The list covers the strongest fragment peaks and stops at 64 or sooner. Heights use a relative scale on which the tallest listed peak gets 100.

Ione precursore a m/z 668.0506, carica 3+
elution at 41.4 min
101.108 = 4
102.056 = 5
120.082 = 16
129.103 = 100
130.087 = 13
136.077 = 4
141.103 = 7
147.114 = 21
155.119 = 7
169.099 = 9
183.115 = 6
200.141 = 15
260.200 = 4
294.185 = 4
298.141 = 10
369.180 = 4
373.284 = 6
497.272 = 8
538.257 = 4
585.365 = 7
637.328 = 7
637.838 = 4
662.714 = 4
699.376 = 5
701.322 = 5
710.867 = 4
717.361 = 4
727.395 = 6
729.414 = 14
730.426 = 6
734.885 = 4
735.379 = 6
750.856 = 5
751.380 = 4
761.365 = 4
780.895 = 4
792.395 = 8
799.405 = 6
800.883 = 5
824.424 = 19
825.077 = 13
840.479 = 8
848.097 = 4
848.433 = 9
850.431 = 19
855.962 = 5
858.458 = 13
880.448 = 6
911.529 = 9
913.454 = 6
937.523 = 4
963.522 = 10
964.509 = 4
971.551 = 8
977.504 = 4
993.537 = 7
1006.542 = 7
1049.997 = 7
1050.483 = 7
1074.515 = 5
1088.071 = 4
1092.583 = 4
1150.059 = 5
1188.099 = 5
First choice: KALDEGLIAKLGAAIDEFK
Posterior probability: 99%
Theoretical neutral mass: 2001.1146 Da
Precursor error: +7.6 ppm
Matched intensity: 44%
Backbone bonds with an ion: 10 of 18
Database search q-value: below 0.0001
Explained peaks: 147.114 y1, 294.185 y2, 538.257 y4, 850.431 y8, 963.522 y9, 937.523 y18++, 200.141 b2, 727.395 b7, 840.479 b8, 911.529 b9, 129.103 y1-H2O, 130.087 y1-NH3, 183.115 b2-NH3, 101.108 a1, 102.056 immonium E, 120.082 immonium F

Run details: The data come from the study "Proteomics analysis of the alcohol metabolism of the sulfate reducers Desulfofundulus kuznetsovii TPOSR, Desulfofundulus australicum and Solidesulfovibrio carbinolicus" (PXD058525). The digest was prepared with trypsin. The peptide ions were fragmented by HCD; the mass spectrometer was Orbitrap Exploris 480.